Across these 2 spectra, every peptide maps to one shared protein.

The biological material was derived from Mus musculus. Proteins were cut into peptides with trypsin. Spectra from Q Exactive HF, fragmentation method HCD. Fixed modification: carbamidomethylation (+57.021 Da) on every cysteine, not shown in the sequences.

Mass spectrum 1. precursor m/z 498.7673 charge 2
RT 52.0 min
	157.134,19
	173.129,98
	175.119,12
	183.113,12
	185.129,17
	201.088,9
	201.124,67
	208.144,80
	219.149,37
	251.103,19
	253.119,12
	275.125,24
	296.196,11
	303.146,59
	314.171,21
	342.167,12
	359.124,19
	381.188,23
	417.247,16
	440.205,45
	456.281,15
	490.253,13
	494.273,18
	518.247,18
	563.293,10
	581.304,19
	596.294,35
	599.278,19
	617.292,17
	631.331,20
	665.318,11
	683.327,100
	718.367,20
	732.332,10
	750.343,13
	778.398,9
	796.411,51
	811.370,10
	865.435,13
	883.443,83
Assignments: {"y6": 683.327, "a2": 173.129, "y8": 883.443, "b2": 201.124, "y2": 303.146, "y7": 796.411, "y3": 440.205, "y5": 596.294, "int(HH)": 275.125, "int(SGVH)": 381.188, "y8-H2O": 865.435, "precursor-NH3(2+)": 490.253, "y6(2+)": 342.167, "b2-H2O": 183.113, "b3-H2O": 296.196, "y6-H2O": 665.318, "y7-H2O": 778.398}
First choice: ISLSGVHHF (confidence 0.99)

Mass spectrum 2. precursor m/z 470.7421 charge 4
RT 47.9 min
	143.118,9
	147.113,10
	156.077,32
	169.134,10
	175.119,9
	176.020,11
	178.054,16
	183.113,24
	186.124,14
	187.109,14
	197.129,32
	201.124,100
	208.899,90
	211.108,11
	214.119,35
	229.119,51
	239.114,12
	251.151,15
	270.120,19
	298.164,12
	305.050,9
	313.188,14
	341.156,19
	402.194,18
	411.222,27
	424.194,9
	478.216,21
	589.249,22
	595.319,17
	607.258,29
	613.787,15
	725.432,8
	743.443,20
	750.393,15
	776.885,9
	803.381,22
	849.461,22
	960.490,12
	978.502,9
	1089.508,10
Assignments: {"a2": 201.124, "b2": 229.119, "int(VN)": 214.119, "int(PV)": 197.129, "y1": 156.077, "y5": 607.258, "y5-H2O": 589.249, "y7": 803.381, "y4": 478.216, "y2": 270.120, "y3": 341.156, "y7(2+)": 402.194, "int(IH)": 251.151, "y11(2+)": 613.787, "int(VN-CO)": 186.124, "int(VNV)": 313.188, "int(HT)": 239.114, "b2-H2O": 211.108, "y10": 1089.508, "int(PV-CO)": 169.134, "int(HTAN)": 424.194, "y14(2+)": 776.885}
First choice: VEVNVIHTANPVEHANH (confidence 0.99)

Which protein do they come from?
Calsyntenin-1 (Clstn1, Q9EPL2).

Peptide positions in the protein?
ISLSGVHHF (655-663), VEVNVIHTANPVEHANH (808-824).

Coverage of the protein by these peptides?
A total of 26 of 979 residues (3%).